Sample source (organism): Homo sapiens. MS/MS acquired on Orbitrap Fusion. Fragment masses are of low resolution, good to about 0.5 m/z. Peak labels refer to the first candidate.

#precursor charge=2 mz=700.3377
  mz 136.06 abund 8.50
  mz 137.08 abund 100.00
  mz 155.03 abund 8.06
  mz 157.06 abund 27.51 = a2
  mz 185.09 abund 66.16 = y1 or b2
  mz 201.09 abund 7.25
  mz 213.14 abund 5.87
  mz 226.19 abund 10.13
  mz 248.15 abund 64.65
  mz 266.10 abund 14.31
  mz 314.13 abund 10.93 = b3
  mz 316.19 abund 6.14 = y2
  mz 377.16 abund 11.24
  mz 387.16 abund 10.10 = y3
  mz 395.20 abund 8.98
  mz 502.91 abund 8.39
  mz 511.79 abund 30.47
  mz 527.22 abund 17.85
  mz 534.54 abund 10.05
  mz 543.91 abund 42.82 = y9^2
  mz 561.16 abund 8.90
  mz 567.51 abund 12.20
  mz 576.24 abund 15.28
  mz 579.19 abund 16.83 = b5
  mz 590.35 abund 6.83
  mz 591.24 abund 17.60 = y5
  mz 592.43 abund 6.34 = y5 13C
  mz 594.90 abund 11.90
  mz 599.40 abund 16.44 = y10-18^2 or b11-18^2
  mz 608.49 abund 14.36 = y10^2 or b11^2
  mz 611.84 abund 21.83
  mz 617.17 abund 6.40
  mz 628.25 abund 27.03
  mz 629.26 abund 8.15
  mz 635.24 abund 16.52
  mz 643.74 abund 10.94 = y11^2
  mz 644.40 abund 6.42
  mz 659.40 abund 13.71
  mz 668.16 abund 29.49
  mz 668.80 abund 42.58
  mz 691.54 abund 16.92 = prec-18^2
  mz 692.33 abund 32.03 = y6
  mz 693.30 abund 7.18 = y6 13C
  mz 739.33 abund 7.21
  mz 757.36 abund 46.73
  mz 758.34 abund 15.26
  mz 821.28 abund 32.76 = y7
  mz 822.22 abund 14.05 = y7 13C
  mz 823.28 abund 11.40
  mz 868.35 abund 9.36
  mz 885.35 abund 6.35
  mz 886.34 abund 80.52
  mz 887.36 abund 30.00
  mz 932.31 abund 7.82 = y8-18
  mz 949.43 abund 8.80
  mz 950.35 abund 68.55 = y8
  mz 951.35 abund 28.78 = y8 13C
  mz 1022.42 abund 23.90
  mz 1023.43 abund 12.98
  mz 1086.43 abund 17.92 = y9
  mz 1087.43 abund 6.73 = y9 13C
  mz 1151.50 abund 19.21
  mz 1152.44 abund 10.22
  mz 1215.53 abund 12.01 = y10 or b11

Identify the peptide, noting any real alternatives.
LAEK[Label:13C(6)15N(2)]EETGM[Oxidation]AMR[Label:13C(6)15N(4)] (95%)

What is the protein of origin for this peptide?
Protein-glutamine gamma-glutamyltransferase 2 (TGM2, P21980), residues 465 to 476.